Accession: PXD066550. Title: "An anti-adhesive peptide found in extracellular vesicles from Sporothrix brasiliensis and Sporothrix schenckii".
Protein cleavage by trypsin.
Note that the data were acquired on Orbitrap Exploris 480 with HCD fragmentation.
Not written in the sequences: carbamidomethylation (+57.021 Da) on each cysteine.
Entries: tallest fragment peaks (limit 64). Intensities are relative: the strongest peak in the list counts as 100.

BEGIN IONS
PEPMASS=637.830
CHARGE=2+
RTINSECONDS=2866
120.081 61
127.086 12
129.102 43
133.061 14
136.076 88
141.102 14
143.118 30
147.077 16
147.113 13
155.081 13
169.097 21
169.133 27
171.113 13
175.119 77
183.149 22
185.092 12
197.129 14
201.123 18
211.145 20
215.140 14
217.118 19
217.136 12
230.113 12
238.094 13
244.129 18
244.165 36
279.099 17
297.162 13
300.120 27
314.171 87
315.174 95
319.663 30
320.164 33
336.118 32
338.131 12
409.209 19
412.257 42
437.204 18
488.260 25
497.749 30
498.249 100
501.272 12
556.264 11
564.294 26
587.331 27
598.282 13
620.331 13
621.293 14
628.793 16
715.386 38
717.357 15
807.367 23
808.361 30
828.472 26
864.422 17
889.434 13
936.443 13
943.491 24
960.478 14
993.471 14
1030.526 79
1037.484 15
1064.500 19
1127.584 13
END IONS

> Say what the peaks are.
175.119: y1
488.260: y4
587.331: y5
715.386: y6
828.472: y7
943.491: y8
1030.526: y9
1127.584: y10
564.294: y10++
217.136: a2
300.120: internal PSD
120.081: imm F

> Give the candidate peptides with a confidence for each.
  FPSDLQVNAQR - confident, 99%

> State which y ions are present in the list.
y1, y4, y5, y6, y7, y8, y9 and y10.

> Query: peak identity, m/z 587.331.
Identity of m/z 587.331: y5 - the last 5 residues (VNAQR), charge 1+.

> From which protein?
Phosphatidylinositol 4,5-bisphosphate-binding protein (SLM2, A0ABP0B418, Sporothrix eucalyptigena), residues 748 to 758 (other genes whose proteins hold it: 1).

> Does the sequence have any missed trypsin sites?
No, none.